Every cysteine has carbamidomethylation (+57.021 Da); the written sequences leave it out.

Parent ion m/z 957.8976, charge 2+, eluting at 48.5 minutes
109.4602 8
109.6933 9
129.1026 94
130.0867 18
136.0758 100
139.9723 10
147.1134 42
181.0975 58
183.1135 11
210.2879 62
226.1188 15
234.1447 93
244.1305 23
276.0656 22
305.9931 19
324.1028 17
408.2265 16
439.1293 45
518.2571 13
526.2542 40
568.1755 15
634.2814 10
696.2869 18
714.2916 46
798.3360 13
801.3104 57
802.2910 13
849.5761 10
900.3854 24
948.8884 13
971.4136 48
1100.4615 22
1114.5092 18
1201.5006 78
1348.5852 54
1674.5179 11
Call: YCDKFTQ(+0.98)AVCDYESK
Probability: 99%
Modifications: deamidation on Q7 | Formula: C82H119N19O30S2 | Theoretical neutral mass: 1913.7812 Da | Precursor mass error: -0.3 ppm | Share of listed intensity explained: 76% | Cleavages seen: 11 of 14 | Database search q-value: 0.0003
Peak identities: 136.0758 (imm. Y), 129.1026 (y_1-H2O), 234.1447 (y_2), 1201.5006 (y_10), 801.3104 (y_6), 1348.5852 (y_11), 971.4136 (y_8), 714.2916 (b_5), 439.1293 (b_3), 147.1134 (y_1), 526.2542 (y_4), 900.3854 (y_7), 244.1305 (internal DK), 276.0656 (internal CD), 1100.4615 (y_9), 130.0867 (y_1-NH3), 696.2869 (b_5-H2O), 1114.5092 (b_9), 324.1028 (b_2), 568.1755 (internal CDYE), 948.8884 (p-H2O²⁺)

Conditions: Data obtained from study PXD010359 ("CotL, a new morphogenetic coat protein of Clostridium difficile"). The sample comes from Clostridioides difficile 630. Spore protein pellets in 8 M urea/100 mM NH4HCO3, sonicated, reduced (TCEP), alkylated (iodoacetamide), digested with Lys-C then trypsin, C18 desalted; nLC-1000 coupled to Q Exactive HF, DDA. The sample: strain: 630; material: spores; extract: total spore proteins, urea 8 M. The protein sample was treated with trypsin for digestion. Mass spectrometer: Q Exactive HF. Fragmentation method: HCD.